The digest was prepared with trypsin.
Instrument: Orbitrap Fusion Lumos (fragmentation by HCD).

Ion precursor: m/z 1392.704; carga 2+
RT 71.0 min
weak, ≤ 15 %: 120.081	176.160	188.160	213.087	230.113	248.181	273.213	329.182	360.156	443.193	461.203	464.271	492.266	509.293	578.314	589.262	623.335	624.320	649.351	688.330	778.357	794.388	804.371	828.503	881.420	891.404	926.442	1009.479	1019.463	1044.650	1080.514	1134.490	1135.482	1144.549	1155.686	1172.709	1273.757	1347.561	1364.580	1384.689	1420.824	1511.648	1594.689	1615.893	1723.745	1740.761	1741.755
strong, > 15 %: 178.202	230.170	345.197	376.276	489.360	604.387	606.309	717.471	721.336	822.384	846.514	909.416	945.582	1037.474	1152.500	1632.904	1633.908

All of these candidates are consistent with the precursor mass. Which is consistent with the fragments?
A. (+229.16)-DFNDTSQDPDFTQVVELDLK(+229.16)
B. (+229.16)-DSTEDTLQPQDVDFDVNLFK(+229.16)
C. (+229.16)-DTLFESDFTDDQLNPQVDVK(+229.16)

A fits best. b and y ions with a match: 22 for A, 2 for B and 2 for C.

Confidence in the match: 0.99
Peak annotations: imm(F) at 120.081, DP internal at 213.087, TQ internal at 230.113, whole tag at 230.170, TQV internal at 329.182, b1 at 345.197, PDF internal at 360.156, y1 at 376.276, PDFT internal at 461.203, a2 at 464.271, y2 at 489.360, b2 at 492.266, a3 at 578.314, PDFTQ internal at 589.262, y3 at 604.387, b3 at 606.309, PDFTQV internal at 688.330, y4 at 717.471, b4 at 721.336, a5 at 794.388, b5-18 at 804.371, b5 at 822.384, y5-18 at 828.503, y5 at 846.514, a6 at 881.420, b6-18 at 891.404, b6 at 909.416, y6 at 945.582, a7 at 1009.479, b7-18 at 1019.463, b7 at 1037.474, y7 at 1044.650, b8-18 at 1134.490, b8-17 at 1135.482, b8 at 1152.500, y8-17 at 1155.686, y8 at 1172.709, y9 at 1273.757, b10-17 at 1347.561, b10 at 1364.580, y10 at 1420.824, b11 at 1511.648, b12-18 at 1594.689, y12-17 at 1615.893, y12 at 1632.904, y12+i at 1633.908, b13 at 1740.761, b13+i at 1741.755